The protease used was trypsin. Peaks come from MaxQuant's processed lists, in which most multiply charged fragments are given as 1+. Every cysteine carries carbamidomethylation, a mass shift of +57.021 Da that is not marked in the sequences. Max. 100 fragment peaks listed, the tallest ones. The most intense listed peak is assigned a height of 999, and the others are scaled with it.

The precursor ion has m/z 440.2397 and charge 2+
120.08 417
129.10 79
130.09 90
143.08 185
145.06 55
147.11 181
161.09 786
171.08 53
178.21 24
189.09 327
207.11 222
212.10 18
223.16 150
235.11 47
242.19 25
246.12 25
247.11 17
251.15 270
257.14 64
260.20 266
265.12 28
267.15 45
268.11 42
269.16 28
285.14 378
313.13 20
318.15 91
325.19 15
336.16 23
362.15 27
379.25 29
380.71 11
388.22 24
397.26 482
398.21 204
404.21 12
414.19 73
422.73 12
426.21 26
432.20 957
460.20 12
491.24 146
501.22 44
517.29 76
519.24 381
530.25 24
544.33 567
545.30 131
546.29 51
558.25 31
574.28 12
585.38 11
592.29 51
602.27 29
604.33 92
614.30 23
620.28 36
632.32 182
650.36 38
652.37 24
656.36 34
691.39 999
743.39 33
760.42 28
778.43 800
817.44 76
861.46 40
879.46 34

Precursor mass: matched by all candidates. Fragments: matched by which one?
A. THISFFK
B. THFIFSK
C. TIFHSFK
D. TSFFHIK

D
Matches (b and y ions) = 2 for A, 2 for B, 2 for C and 9 for D.

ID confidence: 99%
What each peak is:
Imm-F: 120.08
y1-H2O: 129.10
y1-NH3: 130.09
y1: 147.11
a2: 161.09
b2-H2O: 171.08
b2: 189.09
internal SF-CO: 207.11
internal HI-CO: 223.16
internal SF: 235.11
y2-H2O: 242.19
internal HI: 251.15
internal FH-CO: 257.14
y2: 260.20
internal FH: 285.14
b3-H2O: 318.15
b3: 336.16
y3-H2O: 379.25
y6-H2O(2+): 380.71
y3: 397.26
internal FFH: 432.20
internal SFFH: 519.24
y4: 544.33
a5: 592.29
b5-H2O: 602.27
b5: 620.28
y5: 691.39
y6-H2O: 760.42
y6: 778.43